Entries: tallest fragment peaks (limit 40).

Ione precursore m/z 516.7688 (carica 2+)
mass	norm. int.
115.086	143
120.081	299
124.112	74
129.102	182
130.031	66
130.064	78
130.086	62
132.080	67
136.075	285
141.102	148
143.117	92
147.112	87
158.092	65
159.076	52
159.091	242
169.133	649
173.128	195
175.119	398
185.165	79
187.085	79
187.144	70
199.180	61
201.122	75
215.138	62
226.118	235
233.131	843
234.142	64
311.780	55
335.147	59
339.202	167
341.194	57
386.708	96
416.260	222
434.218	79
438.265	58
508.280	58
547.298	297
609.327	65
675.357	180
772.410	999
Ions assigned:
- y_6, 772.410
- a_2, 233.131
- y_1, 175.119
- y_4, 547.298
- int(PQ), 226.118
- y_5, 675.357
- int(LPQ), 339.202
- y_6^2+, 386.708
- y_3, 434.218
- y_1-NH3, 158.092
- y_2, 335.147
Candidate: M(ox)LPQLVC(cam)R [near certain]
Modifications: oxidation on M1 and carbamidomethylation on C7
Elemental formula: C43H77N13O12S2
Monoisotopic mass: 1031.5256 Da
Error: -2.5 ppm
Intensity explained: 48%
Backbone bonds with an ion: 6 of 7
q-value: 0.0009
Source protein: Pulmonary surfactant-associated protein B (SFTPB, P07988)
Position in protein: 265-272
Species: Homo sapiens
Observed mass: 1031.523 Da
Residues whose order the peaks leave open: M1-L2

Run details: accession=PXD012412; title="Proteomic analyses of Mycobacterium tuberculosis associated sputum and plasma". Organisms in this study: Mycobacterium tuberculosis and Homo sapiens. The sample: extract: FASP tryptic digest. The proteins underwent trypsin digestion. Which instrument and fragmentation? Q Exactive and HCD.